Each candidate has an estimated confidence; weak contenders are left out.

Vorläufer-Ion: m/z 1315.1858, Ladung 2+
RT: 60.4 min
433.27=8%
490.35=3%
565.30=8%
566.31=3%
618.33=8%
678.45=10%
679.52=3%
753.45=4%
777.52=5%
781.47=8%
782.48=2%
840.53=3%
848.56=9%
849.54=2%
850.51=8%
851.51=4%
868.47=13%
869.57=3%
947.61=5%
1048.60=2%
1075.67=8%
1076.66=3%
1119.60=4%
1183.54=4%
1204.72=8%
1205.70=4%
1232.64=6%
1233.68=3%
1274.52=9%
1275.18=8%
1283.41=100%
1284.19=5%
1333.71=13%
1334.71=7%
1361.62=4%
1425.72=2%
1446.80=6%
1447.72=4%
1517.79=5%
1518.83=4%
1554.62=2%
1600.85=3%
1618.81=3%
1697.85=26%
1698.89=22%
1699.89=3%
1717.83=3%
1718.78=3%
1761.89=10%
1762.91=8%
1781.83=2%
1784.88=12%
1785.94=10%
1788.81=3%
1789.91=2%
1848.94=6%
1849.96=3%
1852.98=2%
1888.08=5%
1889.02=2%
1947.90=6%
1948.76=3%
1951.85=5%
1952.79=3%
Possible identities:
1) [iTRAQ8plex]-QGQYSPM[Oxidation]AIEEQVAVIYAGVR [confident, 99%]
Modified residues: an iTRAQ 8-plex tag on the N-terminus and oxidation on M7
Molecular formula: C109[13C]7H185N30[15N]O36S
Matched intensity: 46%
Cleavages seen: 15 of 20
Residues the ladder does not order: P6-M7, Y17-R21
Peak identities: 433.27 b1; 490.35 b2; 565.30 y5; 566.31 y5 13C; 618.33 b3; 678.45 y6; 679.52 y6 13C; 753.45 a4; 777.52 y7; 781.47 b4; 782.48 b4 13C; 840.53 a5; 848.56 y8; 849.54 y8 13C; 850.51 b5-H2O; 868.47 b5; 869.57 b5 13C; 947.61 y9; 1075.67 y10; 1076.66 y10 13C; 1183.54 b8; 1204.72 y11; 1205.70 y11 13C; 1333.71 y12; 1334.71 y12 13C; 1425.72 b10; 1446.80 y13; 1447.72 y13 13C; 1517.79 y14; 1518.83 y14 13C; 1554.62 b11; 1761.89 y16; 1762.91 y16 13C; 1781.83 b13; 1848.94 y17; 1849.96 y17 13C; 1852.98 b14; 1951.85 b15; 1952.79 b15 13C

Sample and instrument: This sample is of Rattus rattus origin. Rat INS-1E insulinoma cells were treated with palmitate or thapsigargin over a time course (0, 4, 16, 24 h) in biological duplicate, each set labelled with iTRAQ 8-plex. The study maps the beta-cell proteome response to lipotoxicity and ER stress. Sample conditions: material: INS-1E insulinoma cells; strain: INS-1E. Proteolytic enzyme: trypsin. Spectra were acquired by CID fragmentation; the instrument was LTQ Orbitrap Velos. The fragment scans are low resolution (about ±0.5 m/z).